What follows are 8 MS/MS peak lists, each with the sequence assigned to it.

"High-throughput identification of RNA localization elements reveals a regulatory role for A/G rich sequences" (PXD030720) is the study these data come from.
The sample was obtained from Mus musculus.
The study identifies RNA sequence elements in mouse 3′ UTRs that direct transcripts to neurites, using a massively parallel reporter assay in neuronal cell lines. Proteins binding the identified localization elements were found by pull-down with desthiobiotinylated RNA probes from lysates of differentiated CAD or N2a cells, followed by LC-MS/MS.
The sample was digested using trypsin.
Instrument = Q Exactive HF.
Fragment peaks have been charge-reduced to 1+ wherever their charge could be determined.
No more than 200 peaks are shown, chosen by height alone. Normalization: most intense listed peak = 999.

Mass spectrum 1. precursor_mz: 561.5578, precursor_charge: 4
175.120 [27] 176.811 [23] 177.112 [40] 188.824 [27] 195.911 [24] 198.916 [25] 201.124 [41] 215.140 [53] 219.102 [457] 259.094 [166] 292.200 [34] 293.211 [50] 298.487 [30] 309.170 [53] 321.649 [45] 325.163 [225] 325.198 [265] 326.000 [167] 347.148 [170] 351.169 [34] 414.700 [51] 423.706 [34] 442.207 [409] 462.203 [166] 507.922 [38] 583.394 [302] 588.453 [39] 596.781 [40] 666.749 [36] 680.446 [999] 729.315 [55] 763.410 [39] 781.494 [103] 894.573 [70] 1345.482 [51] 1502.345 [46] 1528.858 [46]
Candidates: {"M[+15.9949]SVQPTVSLGGFEITPPVVLR": "strong, 90%"}
Assignments: y6 at 680.446 | y5 at 583.394 | b4 at 462.203 | y7 at 781.494 | y8 at 894.573 | y5++ at 292.200 | y1 at 175.120

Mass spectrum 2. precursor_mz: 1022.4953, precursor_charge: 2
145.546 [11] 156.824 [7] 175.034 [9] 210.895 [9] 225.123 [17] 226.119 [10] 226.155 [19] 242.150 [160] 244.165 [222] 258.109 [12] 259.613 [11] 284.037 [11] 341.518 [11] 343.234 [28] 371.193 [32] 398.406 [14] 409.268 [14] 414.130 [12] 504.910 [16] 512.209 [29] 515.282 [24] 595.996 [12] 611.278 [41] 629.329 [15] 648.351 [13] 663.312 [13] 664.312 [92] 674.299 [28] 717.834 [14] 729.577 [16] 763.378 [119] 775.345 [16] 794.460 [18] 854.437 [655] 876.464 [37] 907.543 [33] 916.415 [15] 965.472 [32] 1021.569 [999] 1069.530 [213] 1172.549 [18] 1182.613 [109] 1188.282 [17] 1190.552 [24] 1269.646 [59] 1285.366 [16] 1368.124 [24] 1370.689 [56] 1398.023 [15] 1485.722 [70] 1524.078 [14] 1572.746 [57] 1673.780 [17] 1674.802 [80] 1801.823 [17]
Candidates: {"LQETSDTSLSQPQNGDVPK": "very strong, 99%"}
Assignments: y8 at 854.437 | y2 at 244.165 | y10 at 1069.530 | b2 at 242.150 | y11 at 1182.613 | y14 at 1485.722 | y12 at 1269.646 | y15 at 1572.746 | y13 at 1370.689 | int(PQNGDV) at 611.278 | b3 at 371.193 | y9-NH3 at 965.472 | int(PQNGD) at 512.209 | y3 at 343.234 | b6 at 674.299 | y5 at 515.282 | b11 at 1190.552 | y2-H2O at 226.155 | b11-H2O at 1172.549 | b2-NH3 at 225.123 | b7 at 775.345 | y6 at 629.329 | int(QE) at 258.109 | int(QP) at 226.119

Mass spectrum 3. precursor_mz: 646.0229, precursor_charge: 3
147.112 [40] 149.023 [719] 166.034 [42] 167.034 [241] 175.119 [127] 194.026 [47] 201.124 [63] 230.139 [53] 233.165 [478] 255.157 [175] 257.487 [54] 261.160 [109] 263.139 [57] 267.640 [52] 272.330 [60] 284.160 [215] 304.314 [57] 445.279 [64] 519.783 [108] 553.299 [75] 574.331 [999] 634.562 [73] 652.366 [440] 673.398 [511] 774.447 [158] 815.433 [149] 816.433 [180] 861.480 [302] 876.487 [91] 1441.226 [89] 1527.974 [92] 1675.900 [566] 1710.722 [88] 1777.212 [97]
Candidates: {"LFPPTVSAVYSTVTQVAR": "strong, 90%"}
Assignments: y5 at 574.331 | y16 at 1675.900 | y6 at 673.398 | a2 at 233.165 | y8 at 861.480 | y7 at 774.447 | y1 at 175.119 | b2 at 261.160 | y10-H2O++ at 553.299 | int(TV) at 201.124 | int(VY) at 263.139

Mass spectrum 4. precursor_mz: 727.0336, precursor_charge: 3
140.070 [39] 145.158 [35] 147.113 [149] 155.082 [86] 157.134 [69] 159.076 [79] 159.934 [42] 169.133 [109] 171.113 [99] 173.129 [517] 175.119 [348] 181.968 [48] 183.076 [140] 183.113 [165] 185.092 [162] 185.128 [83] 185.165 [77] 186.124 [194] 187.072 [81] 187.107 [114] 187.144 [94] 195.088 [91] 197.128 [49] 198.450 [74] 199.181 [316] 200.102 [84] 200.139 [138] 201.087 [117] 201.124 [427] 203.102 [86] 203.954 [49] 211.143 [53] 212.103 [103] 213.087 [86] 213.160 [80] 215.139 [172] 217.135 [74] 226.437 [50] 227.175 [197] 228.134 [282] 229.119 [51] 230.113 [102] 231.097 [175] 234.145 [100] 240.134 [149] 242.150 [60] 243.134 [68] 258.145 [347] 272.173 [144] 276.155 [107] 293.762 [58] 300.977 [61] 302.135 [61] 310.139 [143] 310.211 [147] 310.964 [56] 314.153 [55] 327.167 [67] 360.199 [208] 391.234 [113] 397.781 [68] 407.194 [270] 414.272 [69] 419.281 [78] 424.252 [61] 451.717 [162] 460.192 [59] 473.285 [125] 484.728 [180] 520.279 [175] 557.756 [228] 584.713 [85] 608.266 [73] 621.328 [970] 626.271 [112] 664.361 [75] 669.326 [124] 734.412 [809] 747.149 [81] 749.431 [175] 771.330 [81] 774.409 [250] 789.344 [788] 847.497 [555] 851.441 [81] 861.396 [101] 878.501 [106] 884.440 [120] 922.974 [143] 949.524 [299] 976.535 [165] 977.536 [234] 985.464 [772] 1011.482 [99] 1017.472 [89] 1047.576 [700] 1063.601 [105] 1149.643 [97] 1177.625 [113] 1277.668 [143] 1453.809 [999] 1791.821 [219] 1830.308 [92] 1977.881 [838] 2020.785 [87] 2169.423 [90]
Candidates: {"QTSPPDYLTEAELITLMEK": "very strong, 99%"}
Assignments: y5 at 621.328 | y6 at 734.412 | b7 at 789.344 | b9-H2O at 985.464 | y9 at 1047.576 | y7 at 847.497 | y2-H2O at 258.145 | y3 at 407.194 | y4 at 520.279 | y8 at 976.535 | y1 at 147.113 | y11 at 1277.668 | y16-H2O++ at 922.974 | int(PPD) at 310.139 | b6 at 626.271 | y2 at 276.155 | b2-H2O at 212.103 | b2 at 230.113 | b2-NH3 at 213.087 | b7-H2O at 771.330 | b6-H2O at 608.266 | y7++ at 424.252 | int(TEA) at 302.135

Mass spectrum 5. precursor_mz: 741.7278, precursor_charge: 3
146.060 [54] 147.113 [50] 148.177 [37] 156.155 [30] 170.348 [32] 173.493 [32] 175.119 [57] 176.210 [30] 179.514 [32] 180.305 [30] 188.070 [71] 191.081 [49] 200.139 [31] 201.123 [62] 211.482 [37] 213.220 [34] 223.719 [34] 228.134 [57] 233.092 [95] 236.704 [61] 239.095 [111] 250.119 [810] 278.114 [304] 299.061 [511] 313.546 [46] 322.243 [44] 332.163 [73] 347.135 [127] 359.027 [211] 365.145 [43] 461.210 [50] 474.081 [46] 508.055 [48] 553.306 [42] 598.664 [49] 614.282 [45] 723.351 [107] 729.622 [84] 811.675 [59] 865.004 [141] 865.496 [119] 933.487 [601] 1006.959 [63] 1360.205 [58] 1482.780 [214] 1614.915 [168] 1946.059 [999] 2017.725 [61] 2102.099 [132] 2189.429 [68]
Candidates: {"NYSMIVNNLLKPISVESSSK": "strong, 90%"}
Assignments: y18 at 1946.059 | a2 at 250.119 | y9 at 933.487 | b2 at 278.114 | y15 at 1614.915 | b3-H2O at 347.135 | y7 at 723.351 | int(SMI) at 332.163 | int(IS) at 201.123 | int(NL) at 228.134 | y1 at 147.113 | b3 at 365.145 | int(NL-CO) at 200.139

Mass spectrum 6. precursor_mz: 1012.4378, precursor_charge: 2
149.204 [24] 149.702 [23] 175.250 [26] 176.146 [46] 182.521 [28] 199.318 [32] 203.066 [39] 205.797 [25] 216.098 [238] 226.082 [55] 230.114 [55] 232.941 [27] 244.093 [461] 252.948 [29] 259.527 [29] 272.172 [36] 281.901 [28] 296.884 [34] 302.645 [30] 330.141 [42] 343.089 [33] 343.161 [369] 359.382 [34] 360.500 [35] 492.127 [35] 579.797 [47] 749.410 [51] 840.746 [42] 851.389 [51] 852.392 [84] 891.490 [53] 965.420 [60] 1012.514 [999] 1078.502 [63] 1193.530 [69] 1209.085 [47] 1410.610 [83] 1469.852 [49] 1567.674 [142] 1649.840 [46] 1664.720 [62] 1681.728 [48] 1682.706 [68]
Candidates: {"NEVNGTSEDIKSEGDTQSN": "strong, 90%"}
Assignments: b2 at 244.093 | b3 at 343.161 | a2 at 216.098 | y15 at 1567.674 | y11 at 1193.530 | y10 at 1078.502 | y9 at 965.420 | b2-H2O at 226.082 | int(TQ) at 230.114 | y16 at 1681.728 | y3-H2O at 330.141 | y2-NH3 at 203.066

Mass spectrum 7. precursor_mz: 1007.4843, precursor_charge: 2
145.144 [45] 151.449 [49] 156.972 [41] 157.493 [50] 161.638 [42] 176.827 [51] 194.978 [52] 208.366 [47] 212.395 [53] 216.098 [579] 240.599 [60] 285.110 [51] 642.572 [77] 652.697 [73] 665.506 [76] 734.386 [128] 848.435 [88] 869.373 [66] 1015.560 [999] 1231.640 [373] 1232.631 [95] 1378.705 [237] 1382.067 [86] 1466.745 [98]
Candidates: {"SQMTTSFTDPAISMDLLR": "strong, 90%"}
Assignments: y9 at 1015.560 | b2 at 216.098 | y11 at 1231.640 | y12 at 1378.705 | y6 at 734.386

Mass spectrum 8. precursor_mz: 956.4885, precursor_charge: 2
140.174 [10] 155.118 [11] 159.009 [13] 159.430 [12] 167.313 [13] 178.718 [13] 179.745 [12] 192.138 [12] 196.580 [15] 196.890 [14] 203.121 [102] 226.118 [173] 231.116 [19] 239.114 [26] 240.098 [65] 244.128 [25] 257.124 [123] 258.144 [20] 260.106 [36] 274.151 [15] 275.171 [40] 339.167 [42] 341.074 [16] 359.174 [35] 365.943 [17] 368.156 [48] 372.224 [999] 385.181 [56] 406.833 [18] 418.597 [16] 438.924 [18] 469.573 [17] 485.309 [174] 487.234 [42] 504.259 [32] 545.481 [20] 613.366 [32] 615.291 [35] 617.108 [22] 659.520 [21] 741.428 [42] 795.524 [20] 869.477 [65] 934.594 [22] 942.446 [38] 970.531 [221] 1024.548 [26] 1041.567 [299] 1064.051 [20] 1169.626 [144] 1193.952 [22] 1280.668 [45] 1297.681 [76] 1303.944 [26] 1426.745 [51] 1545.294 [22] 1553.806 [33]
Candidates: {"VMQQQQQATQQQLPQK": "very strong, 99%"}
Assignments: y3 at 372.224 | y9 at 1041.567 | y8 at 970.531 | y4 at 485.309 | int(PQ) at 226.118 | y10 at 1169.626 | int(QQ) at 257.124 | a2 at 203.121 | y11 at 1297.681 | y7 at 869.477 | int(QQQ) at 385.181 | y11-NH3 at 1280.668 | y6 at 741.428 | b4 at 487.234 | y2 at 275.171 | b8 at 942.446 | int(MQ) at 260.106 | b5 at 615.291 | b3 at 359.174 | y13 at 1553.806 | y5 at 613.366 | y9-NH3 at 1024.548 | y2-NH3 at 258.144 | b2 at 231.116